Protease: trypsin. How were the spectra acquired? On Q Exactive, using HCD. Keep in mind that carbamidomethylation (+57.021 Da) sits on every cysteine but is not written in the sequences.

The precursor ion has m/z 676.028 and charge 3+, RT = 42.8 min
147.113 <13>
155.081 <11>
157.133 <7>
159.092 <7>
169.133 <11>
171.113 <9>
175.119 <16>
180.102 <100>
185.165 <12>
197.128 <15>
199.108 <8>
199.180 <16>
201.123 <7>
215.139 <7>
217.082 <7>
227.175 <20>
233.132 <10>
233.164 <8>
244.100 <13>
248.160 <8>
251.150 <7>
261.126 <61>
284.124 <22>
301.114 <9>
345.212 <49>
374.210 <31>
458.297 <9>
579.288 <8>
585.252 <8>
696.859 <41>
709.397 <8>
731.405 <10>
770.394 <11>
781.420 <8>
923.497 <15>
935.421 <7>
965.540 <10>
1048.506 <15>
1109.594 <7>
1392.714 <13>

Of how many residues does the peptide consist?
Peptide length = 18 residues.

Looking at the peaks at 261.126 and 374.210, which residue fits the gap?
Subtraction gives 113.084, which matches the residue mass of leucine or isoleucine (L/I) (113.084).

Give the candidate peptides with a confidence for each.
LM[Oxidation]ILFPGESVDVNHLPTK
Certainty: confident, 99%

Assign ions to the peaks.
147.113 [y1], 155.081 [int. PG], 171.113 [int. PT-CO], 197.128 [b2-CH4SO], 199.108 [int. PT], 199.180 [int. IL-CO], 217.082 [int. ES], 227.175 [int. IL], 233.132 [a2], 248.160 [y2], 251.150 [int. HL], 261.126 [b2], 284.124 [int. PGE], 345.212 [y3], 374.210 [b3], 458.297 [y4], 585.252 [int. PGESVD], 696.859 [y13^2], 709.397 [y6], 770.394 [y14^2], 923.497 [y8], 1109.594 [y10], 1392.714 [y13]

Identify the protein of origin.
Sigma 54 dependent transcription regulator (flaK, B6EJE2), residues 363 to 380.

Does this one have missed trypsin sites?
No, none.

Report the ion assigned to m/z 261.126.
m/z 261.126 is b2: the first 2 residues (LM), charge 1+.

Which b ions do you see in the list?
b2 and b3.